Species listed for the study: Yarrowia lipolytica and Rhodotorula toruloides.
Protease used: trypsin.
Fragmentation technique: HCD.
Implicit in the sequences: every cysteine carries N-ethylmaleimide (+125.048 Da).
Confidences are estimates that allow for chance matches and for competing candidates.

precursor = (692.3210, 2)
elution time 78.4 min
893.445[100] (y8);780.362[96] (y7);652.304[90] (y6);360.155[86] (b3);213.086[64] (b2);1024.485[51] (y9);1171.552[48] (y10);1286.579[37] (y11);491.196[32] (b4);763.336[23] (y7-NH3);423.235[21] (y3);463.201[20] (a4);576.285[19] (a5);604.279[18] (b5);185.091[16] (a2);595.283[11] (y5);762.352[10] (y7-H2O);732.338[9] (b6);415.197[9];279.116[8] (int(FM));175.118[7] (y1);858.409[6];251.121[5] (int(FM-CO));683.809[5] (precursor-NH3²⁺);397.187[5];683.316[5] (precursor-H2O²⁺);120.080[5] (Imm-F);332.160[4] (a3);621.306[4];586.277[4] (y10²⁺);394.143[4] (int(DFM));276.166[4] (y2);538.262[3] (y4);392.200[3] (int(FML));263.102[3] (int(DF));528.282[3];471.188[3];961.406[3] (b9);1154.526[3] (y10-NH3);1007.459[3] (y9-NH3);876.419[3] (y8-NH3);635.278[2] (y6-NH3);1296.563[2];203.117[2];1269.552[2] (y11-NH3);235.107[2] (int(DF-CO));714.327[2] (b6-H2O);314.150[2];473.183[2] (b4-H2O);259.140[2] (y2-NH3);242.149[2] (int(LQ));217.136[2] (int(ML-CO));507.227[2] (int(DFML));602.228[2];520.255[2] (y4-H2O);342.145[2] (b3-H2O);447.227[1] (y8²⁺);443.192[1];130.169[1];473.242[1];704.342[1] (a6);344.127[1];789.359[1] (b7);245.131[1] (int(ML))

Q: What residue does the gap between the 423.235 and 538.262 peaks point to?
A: The gap is 115.027, which matches aspartate (D), residue mass 115.027.

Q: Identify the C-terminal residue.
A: Arginine, symbol R.

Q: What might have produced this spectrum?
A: PDFMLQGGDFTR 0.99

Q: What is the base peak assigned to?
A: Ion: y8. m/z: 893.445. Corresponds to the last 8 residues (LQGGDFTR), charge 1+.

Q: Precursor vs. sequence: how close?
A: Error -1.0 ppm vs. calculated m/z 692.3217.

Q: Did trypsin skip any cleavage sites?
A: Missed sites: 0.

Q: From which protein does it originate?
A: Peptidyl-prolyl cis-trans isomerase (Rt10032_c02g0744, A0A511K8Q7, Rhodotorula toruloides), residues 70 to 81; it is shared, with other genes numbering 2.